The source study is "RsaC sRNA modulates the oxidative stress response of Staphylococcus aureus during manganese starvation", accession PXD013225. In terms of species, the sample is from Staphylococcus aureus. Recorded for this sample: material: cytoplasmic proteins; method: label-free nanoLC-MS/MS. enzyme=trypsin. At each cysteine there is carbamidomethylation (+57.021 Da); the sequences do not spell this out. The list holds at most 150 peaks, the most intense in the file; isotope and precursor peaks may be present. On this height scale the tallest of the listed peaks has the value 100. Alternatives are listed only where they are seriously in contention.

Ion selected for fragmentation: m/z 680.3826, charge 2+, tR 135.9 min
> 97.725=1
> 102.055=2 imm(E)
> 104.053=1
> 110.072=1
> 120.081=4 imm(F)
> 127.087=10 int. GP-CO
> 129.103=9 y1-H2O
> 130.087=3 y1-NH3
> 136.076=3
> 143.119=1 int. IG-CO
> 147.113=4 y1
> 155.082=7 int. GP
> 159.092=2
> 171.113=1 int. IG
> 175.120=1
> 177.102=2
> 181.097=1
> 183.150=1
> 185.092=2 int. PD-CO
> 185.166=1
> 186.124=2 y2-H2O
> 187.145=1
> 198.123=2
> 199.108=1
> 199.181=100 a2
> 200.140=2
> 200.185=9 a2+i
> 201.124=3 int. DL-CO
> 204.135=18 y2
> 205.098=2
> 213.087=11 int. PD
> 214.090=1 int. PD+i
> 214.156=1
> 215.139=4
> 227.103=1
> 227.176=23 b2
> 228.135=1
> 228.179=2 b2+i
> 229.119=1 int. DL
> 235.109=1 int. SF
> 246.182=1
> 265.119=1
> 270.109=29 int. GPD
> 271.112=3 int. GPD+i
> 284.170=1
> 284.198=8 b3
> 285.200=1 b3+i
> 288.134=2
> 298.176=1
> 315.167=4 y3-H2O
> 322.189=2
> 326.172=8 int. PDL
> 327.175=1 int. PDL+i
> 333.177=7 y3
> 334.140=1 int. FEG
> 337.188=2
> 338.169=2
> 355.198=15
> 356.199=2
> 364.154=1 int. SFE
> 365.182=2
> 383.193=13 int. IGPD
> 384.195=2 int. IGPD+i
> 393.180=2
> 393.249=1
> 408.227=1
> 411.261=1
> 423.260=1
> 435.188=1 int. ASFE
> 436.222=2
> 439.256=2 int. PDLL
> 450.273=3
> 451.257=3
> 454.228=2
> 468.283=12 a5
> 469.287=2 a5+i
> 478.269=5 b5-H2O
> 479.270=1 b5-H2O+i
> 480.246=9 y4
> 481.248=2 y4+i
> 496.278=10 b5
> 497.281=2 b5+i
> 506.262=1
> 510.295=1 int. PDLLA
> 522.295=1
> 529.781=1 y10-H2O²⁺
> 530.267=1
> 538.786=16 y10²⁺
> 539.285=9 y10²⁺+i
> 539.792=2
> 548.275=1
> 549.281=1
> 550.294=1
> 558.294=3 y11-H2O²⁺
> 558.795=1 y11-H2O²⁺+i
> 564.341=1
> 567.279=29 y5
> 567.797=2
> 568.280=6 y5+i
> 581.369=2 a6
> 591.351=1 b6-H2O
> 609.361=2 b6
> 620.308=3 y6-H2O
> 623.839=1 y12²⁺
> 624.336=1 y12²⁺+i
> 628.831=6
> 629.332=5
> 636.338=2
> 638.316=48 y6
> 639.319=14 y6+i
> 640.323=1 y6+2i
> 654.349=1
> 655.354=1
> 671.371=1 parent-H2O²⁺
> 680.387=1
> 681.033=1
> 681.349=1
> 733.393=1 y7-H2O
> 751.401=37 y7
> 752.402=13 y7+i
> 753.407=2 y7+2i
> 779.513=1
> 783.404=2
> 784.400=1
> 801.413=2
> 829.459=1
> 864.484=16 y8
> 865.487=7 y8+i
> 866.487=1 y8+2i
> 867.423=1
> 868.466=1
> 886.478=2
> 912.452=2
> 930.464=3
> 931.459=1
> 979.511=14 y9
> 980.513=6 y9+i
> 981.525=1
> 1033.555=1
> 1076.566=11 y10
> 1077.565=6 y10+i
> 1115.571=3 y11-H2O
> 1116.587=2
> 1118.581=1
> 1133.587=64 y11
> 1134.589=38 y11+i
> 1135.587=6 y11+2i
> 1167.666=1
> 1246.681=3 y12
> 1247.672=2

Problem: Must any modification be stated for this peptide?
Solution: Modifications to report: none.

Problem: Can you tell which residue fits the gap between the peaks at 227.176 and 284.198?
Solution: Between the peaks lies a gap of 57.022, matching glycine (G), for which the residue mass is 57.021.

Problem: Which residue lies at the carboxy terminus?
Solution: Lysine, K.

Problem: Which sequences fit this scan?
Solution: LIGPDLLASFEGK (99%)

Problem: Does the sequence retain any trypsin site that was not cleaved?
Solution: There are none.